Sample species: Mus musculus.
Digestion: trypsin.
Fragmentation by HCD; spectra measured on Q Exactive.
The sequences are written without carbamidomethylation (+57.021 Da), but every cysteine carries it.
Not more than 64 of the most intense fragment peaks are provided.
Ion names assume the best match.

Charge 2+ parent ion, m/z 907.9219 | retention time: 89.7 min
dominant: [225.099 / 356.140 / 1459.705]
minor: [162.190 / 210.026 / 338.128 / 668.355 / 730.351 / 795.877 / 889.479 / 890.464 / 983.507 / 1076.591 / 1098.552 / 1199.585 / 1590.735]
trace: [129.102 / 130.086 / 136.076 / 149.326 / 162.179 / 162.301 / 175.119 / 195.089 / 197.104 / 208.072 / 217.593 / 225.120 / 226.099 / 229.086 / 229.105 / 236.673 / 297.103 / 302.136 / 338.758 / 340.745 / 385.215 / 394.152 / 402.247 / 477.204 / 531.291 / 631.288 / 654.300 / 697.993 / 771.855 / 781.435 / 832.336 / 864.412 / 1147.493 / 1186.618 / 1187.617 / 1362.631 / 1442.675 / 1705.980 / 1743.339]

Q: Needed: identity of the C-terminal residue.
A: Arginine, symbol R.

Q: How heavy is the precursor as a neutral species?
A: 1813.829 Da; that is (m/z − 1.00728) times 2.

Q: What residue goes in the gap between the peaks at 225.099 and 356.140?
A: A gap of 131.041 fits methionine (M), residue mass 131.040.

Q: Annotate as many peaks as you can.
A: 175.119 [y(1)+] | 402.247 [y(3)+] | 531.291 [y(4)+] | 668.355 [y(5)+] | 781.435 [y(6)+] | 983.507 [y(8)+] | 1098.552 [y(9)+] | 1199.585 [y(10)+] | 1459.705 [y(12)+] | 730.351 [y(12)++] | 1590.735 [y(13)+] | 795.877 [y(13)++] | 864.412 [y(14)++] | 225.099 [b(2)+] | 356.140 [b(3)+] | 832.336 [b(7)+] | 1147.493 [b(10)+] | 385.215 [y(3)-NH3+] | 1442.675 [y(12)-NH3+] | 338.128 [b(3)-H2O+] | 197.104 [a(2)+] | 136.076 [imm Y]

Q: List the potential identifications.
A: SHMPYTDAMIHEVQR
Estimated probability: 0.99
Alternatives: none found

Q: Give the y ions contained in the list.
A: y1, y3, y4, y5, y6, y8, y9, y10, y12, y13 and y14.